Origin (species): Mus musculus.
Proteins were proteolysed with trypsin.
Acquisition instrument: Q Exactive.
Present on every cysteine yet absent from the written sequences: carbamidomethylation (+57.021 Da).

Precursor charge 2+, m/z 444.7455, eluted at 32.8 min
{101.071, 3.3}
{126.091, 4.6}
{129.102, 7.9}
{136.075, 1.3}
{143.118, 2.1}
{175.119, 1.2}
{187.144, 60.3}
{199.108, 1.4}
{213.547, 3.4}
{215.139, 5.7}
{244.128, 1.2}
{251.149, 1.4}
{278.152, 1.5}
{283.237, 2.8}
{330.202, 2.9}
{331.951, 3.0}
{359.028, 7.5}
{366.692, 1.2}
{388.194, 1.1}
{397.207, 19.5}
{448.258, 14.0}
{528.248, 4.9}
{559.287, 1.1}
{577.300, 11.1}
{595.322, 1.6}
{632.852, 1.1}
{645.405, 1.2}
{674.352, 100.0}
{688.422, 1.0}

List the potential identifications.
TIPEK(ac)MK
Assignment confidence: 95%

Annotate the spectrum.
m/z 674.352: y5
m/z 187.144: a2
m/z 397.207: internal PEK(ac)
m/z 448.258: y3
m/z 577.300: y4
m/z 129.102: y1-H2O
m/z 215.139: b2
m/z 528.248: internal PEK(ac)M
m/z 126.091: imm K(ac)-NH3
m/z 143.118: imm K(ac)
m/z 278.152: y2
m/z 559.287: y4-H2O

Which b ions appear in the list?
b2.

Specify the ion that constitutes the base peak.
m/z 674.352 is assigned as y5, that is, the last 5 residues (PEKMK), charge 1+.

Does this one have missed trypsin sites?
It has none.

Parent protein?
Glutathione S-transferase Mu 1 (Gstm1, P10649), residues 130 to 136.